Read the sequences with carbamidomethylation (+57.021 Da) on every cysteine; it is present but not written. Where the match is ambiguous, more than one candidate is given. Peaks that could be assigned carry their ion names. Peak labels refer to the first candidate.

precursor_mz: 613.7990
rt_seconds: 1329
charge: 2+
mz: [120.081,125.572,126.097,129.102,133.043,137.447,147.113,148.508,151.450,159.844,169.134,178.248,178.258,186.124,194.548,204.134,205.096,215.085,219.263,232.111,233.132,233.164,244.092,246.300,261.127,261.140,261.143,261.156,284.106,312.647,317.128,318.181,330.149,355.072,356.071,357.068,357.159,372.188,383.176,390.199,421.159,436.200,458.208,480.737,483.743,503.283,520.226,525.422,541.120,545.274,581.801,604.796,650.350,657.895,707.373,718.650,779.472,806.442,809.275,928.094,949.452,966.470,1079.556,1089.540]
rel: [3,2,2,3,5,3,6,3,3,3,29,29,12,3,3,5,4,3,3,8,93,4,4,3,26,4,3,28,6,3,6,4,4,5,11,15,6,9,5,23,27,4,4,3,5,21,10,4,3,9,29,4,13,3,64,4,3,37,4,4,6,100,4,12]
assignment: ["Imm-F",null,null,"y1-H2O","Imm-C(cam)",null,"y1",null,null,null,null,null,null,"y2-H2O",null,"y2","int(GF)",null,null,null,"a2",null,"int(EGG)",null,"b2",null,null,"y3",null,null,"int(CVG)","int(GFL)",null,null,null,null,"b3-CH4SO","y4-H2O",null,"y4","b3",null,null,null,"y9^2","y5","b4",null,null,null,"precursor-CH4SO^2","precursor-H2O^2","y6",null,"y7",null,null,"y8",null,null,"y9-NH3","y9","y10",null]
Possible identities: {"M[+15.9949]ICVGFLEGGK": "firm, 99%"}
Mods: oxidation on M1 | Calculated monoisotopic mass: 1225.5835 Da | Precursor error: -0.1 ppm | Intensity explained: 71% | Bond coverage: 10 of 10 | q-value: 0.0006 | Source protein: Trypsin (P00761) | Protein positions: 168-178 | Species: Sus scrofa | Measured neutral mass: 1225.583 Da | Peptide ends: one end was not made by the enzyme | Residues the ladder does not order: none

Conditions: Sample organism: Homo sapiens. Sample conditions: material: blood plasma IgG; clinical group: healthy control. Proteolysis: trypsin. Fragmentation by HCD; spectra measured on Orbitrap Fusion Lumos.